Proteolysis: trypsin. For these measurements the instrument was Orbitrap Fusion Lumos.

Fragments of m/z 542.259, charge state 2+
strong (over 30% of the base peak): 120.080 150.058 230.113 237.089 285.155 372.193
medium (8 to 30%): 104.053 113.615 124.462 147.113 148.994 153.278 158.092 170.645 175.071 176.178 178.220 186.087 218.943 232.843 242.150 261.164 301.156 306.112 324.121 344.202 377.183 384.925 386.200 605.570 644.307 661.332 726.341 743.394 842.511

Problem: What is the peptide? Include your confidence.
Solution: NAVTQFVSSM
Certainty: high, 99%

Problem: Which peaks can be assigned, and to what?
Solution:
104.053  Imm-M
120.080  Imm-F
150.058  y1
158.092  a2
175.071  SS internal
186.087  b2
230.113  TQ internal
237.089  y2
285.155  b3
306.112  y3-H2O
324.121  y3
377.183  TQF internal
386.200  b4
644.307  b6-NH3
661.332  b6

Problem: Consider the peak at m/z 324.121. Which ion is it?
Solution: Ion: y3. m/z: 324.121. Corresponds to the last 3 residues (SSM), charge 1+.

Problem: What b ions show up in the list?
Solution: b2, b3, b4 and b6.

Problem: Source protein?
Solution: Putative cytochrome b-c1 complex subunit Rieske-like protein 1 (UQCRFS1P1, P0C7P4), residues 140 to 149 (other genes whose proteins hold it: 1).